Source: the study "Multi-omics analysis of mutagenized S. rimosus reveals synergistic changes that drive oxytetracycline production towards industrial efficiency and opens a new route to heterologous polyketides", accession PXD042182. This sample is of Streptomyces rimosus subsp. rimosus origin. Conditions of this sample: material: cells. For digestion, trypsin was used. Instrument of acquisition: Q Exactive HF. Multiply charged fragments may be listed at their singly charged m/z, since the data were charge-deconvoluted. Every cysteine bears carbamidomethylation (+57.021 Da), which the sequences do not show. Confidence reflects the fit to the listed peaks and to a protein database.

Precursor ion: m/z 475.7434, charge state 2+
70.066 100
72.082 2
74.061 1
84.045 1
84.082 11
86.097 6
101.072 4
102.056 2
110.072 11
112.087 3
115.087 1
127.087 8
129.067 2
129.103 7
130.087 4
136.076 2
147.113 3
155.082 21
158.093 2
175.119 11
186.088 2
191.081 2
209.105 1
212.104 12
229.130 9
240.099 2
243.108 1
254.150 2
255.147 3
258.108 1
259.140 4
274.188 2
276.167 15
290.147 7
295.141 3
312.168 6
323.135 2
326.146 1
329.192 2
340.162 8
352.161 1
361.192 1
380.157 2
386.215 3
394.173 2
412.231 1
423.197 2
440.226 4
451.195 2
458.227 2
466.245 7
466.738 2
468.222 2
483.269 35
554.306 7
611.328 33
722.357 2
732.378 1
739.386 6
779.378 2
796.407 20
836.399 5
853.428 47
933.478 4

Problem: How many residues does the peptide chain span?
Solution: Number of residues: 11.

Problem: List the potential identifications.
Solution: PGGQGAPGGPR
Assignment confidence: probable

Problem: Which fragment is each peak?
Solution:
y1	175.119
y3	329.192
y4	386.215
y5	483.269
y6	554.306
y7	611.328
y8	739.386
y9	796.407
y10	853.428
b2	155.082
b3	212.104
b4	340.162
b6	468.222
y1-NH3	158.093
y2-NH3	255.147
y3-NH3	312.168
y5-NH3	466.245
y8-NH3	722.357
y9-NH3	779.378
y10-NH3	836.399
b4-NH3	323.135
b5-NH3	380.157
b6-NH3	451.195
a2	127.087
a6	440.226
p-H2O 2+	466.738
internal GA	129.067
internal GQ	186.088
internal GGQ	243.108
imm(P)	70.066
imm(Q-NH3)	84.045
imm(Q)	101.072
imm(R-NH3)	112.087

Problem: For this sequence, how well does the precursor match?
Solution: The calculated m/z equals 475.7438; accordingly, the error equals -0.8 ppm.

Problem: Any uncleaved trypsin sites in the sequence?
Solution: The peptide contains none.

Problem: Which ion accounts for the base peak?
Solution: The peak at m/z 70.066 is the ion imm(P), which here means the immonium ion of proline.